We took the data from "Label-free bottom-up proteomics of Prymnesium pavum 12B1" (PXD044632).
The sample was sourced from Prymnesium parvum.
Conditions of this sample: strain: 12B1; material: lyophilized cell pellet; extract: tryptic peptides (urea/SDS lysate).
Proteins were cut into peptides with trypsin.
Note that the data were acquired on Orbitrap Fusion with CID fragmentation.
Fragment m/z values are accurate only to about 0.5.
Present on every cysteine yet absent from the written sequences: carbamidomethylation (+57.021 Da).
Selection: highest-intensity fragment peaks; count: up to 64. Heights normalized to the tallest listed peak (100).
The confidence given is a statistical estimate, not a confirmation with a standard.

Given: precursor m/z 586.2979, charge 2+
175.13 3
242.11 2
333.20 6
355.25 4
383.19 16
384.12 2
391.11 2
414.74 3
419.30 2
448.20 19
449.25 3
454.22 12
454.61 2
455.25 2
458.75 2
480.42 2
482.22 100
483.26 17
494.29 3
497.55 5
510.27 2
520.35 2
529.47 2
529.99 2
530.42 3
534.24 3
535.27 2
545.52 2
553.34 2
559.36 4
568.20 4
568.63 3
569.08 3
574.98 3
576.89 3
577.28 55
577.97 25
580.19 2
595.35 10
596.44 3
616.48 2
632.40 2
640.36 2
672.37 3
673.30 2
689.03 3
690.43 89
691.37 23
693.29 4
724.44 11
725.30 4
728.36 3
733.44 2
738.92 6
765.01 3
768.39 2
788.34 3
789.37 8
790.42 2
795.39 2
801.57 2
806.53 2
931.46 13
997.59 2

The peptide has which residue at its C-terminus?
Arginine, i.e. R.

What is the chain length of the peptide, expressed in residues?
11 residues long.

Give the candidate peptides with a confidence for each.
[Gln->pyro-Glu]-QGTLVLEDGTR
Assignment confidence: firm

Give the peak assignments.
482.22 b5, 690.43 y6, 691.37 y6 M+1, 448.20 y4, 483.26 b5 M+1, 383.19 b4, 454.22 a5, 724.44 b7, 595.35 b6, 789.37 y7, 333.20 y3, 355.25 a4, 725.30 b7 M+1, 672.37 y6-H2O, 175.13 y1, 596.44 b6 M+1, 449.25 y4 M+1, 997.59 b10, 242.11 a3, 790.42 y7 M+1, 384.12 b4 M+1